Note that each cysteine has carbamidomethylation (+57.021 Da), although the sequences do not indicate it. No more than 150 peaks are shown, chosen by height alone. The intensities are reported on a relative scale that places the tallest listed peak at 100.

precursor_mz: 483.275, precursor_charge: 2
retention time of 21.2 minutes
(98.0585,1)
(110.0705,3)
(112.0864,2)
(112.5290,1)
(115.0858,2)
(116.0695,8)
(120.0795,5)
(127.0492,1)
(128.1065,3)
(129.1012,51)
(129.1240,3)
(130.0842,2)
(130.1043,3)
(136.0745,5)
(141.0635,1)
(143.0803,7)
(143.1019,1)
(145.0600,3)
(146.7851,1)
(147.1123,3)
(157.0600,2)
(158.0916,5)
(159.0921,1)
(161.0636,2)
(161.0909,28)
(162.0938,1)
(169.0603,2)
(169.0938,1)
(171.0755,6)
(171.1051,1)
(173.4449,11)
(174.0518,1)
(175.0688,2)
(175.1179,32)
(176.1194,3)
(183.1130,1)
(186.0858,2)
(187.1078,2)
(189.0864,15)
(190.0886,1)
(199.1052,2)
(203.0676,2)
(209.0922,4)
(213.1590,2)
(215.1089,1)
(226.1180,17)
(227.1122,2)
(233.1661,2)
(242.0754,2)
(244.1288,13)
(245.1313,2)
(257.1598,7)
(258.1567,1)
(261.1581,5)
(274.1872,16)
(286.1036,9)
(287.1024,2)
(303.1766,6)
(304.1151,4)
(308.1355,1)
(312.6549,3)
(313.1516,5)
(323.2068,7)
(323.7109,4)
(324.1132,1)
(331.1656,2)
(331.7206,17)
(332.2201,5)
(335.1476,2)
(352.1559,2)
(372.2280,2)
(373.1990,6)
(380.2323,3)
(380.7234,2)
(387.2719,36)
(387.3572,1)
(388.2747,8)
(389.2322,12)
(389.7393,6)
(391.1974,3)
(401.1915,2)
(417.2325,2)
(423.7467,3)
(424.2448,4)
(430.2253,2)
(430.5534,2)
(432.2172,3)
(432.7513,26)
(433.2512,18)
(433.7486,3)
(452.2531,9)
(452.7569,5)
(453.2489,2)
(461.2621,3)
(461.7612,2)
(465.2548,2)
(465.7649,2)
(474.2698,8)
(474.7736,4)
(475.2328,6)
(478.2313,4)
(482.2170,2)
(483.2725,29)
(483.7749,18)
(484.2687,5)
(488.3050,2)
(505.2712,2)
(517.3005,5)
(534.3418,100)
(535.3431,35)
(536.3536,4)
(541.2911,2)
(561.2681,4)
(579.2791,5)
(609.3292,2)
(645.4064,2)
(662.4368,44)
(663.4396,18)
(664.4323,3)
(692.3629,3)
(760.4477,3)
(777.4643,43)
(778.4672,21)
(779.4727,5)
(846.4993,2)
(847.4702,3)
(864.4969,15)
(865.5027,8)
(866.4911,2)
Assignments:
534.3418: y4
662.4368: y5
777.4643: y6
387.2719: y3
535.3431: y4 M+1
175.1179: y1
483.2725: precursor(2+)
161.0909: a2
432.7513: y7(2+)
778.4672: y6 M+1
483.7749: precursor(2+) M+1
433.2512: y7(2+) M+1
663.4396: y5 M+1
331.7206: y5(2+)
274.1872: y2
864.4969: y7
189.0864: b2
244.1288: internal DK
389.2322: y6(2+)
286.1036: b3-H2O
474.2698: precursor-H2O(2+)
388.2747: y3 M+1
865.5027: y7 M+1
323.2068: y5-NH3(2+)
257.1598: y2-NH3
171.0755: b2-H2O
261.1581: internal FI
158.0916: y1-NH3
579.2791: b5
332.2201: y5(2+) M+1
779.4727: y6 M+2
120.0795: imm. F
304.1151: b3
561.2681: b5-H2O
478.2313: internal SDKF
474.7736: precursor-H2O(2+) M+1
323.7109: y5-NH3(2+) M+1
424.2448: y7-H2O(2+) M+1
692.3629: b6
423.7467: y7-H2O(2+)
433.7486: y7(2+) M+2
847.4702: y7-NH3
391.1974: internal DKF
176.1194: y1 M+1
380.2323: y6-H2O(2+)
245.1313: internal DK M+1
203.0676: internal SD
645.4064: y5-NH3
112.0864: imm. R-NH3
233.1661: internal FI-CO
213.1590: internal IV
380.7234: y6-NH3(2+)
190.0886: b2 M+1
162.0938: a2 M+1
Plausible peptides:
- TSDKFIVR - 0.99
Modifications: none | Theoretical neutral mass: 964.5342 Da | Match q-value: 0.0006 | From protein: Large ribosomal subunit protein uL2 (rplB, Q8RIF8) | Observed mass: 964.535 Da

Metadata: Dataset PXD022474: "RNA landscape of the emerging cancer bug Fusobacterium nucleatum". The sample analysed here came from Fusobacterium nucleatum subsp. nucleatum ATCC 23726. Sample details: strain: ATCC 23726. Proteins were subjected to digestion with trypsin. Mass spectrometer: Orbitrap Fusion. Fragmentation method: HCD.